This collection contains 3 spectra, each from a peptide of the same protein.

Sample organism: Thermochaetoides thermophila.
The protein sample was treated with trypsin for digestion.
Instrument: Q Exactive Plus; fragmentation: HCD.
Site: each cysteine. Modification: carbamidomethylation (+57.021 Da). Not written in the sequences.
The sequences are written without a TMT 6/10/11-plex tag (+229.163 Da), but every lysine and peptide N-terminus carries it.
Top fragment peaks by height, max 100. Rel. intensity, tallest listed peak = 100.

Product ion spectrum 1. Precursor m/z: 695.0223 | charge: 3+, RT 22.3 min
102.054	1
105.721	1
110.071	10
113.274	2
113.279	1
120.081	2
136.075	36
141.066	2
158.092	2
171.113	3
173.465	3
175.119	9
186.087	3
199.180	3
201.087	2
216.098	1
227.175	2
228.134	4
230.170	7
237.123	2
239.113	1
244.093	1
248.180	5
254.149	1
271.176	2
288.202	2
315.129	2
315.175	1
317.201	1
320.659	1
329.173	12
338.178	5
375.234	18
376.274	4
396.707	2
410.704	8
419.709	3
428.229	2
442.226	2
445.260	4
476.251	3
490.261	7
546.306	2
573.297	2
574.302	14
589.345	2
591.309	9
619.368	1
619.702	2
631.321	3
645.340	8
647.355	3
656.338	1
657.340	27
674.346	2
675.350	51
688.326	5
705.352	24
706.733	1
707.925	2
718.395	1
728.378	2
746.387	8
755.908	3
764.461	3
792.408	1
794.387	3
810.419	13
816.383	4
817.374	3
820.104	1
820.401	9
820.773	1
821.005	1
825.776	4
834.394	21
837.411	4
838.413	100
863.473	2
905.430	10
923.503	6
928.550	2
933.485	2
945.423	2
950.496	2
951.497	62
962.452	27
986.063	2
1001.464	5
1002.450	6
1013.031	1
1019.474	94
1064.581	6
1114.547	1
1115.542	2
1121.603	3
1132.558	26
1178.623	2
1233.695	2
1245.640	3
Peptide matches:
  SQETYLLGGAENTDSLR: 99%
Identified fragments: 175.119 y1; 288.202 y2; 375.234 y3; 490.261 y4; 591.309 y5; 705.352 y6; 834.394 y7; 905.430 y8; 962.452 y9; 1019.474 y10; 1132.558 y11; 1245.640 y12; 317.201 b1; 445.260 b2; 574.302 b3; 675.350 b4; 838.413 b5; 951.497 b6; 1064.581 b7; 1121.603 b8; 1178.623 b9; 158.092 y1-17; 271.176 y2-17; 237.123 y4-17^2; 573.297 y5-18; 688.326 y6-17; 816.383 y7-18; 817.374 y7-17; 945.423 y9-17; 1001.464 y10-18; 1002.450 y10-17; 1114.547 y11-18; 428.229 b2-17; 657.340 b4-18; 820.401 b5-18; 933.485 b6-18; 546.306 a3; 647.355 a4; 810.419 a5; 923.503 a6; 171.113 int. LG; 186.087 int. GGA; 199.180 int. LL-28; 201.087 int. AE; 216.098 int. NT; 227.175 int. LL; 228.134 int. LGG; 244.093 int. EN; 315.129 int. AEN; 102.054 imm. E; 136.075 imm. Y; 230.170 tag ion

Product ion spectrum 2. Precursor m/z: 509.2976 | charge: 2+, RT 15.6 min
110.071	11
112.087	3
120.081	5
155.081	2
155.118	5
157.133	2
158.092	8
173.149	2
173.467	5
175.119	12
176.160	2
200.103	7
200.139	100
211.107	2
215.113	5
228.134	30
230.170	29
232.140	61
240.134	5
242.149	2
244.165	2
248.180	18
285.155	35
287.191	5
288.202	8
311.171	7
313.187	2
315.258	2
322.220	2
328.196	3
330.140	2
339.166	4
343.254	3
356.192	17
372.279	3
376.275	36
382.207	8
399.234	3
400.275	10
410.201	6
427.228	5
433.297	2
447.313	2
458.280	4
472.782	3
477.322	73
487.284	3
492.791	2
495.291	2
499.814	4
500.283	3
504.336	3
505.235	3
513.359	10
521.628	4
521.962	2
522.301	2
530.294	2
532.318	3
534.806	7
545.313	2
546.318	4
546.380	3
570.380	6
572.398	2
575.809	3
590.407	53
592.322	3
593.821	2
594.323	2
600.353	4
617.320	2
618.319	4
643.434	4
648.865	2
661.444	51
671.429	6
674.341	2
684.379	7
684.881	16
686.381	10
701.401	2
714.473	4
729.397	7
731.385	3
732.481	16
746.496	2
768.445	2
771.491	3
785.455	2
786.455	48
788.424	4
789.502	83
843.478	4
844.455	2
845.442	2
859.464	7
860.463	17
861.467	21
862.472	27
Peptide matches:
  GLLGTDGR: 99%
Identified fragments: 175.119 y1; 232.140 y2; 505.235 y5; 618.319 y6; 287.191 b1; 400.275 b2; 513.359 b3; 570.380 b4; 671.429 b5; 786.455 b6; 843.478 b7; 158.092 y1-17; 215.113 y2-17; 330.140 y3-17; 768.445 b6-18; 372.279 a2; 643.434 a5; 112.087 imm. R-17; 230.170 tag ion

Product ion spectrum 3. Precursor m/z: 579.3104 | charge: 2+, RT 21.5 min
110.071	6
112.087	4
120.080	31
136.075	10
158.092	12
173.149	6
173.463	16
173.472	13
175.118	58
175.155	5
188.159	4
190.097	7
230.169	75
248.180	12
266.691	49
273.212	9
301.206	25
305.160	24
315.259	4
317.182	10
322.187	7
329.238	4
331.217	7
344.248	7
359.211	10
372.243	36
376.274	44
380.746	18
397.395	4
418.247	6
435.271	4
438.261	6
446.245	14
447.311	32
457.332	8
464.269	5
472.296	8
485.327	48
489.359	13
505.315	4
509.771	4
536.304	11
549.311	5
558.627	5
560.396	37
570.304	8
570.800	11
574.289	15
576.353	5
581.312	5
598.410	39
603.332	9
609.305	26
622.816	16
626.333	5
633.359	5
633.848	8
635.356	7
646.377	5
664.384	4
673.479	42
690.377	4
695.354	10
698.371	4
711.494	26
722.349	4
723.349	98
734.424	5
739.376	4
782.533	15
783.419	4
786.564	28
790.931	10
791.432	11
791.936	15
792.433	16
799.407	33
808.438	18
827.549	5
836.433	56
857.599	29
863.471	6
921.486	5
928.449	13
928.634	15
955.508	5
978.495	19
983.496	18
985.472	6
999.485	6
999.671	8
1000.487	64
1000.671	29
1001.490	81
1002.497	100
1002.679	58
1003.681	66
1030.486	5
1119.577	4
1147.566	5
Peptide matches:
  ESYNIFR: 99%
Identified fragments: 175.118 y1; 322.187 y2; 435.271 y3; 549.311 y4; 799.407 y6; 359.211 b1; 446.245 b2; 609.305 b3; 723.349 b4; 836.433 b5; 983.496 b6; 158.092 y1-17; 305.160 y2-17; 695.354 y5-17; 331.217 a1; 418.247 a2; 581.312 a3; 808.438 a5; 955.508 a6; 570.304 precursor-18^2; 570.800 precursor-17^2; 112.087 imm. R-17; 120.080 imm. F; 136.075 imm. Y; 230.169 tag ion
Another precursor seems to contribute: AAIIIAK [z=2] - 372.243 b2; 376.274 y1; 447.311 y2; 485.327 b3; 560.396 y3; 598.410 b4; 673.479 y4; 711.494 b5; 782.533 b6; 786.564 y5; 857.599 y6

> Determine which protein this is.
Clustered mitochondria protein homolog (CLU1, G0S6Y4, Chaetomium thermophilum).

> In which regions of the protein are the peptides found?
SQETYLLGGAENTDSLR (321-337), GLLGTDGR (537-544), ESYNIFR (1148-1154).

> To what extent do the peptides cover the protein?
3% of the sequence (32 out of 1276 residues).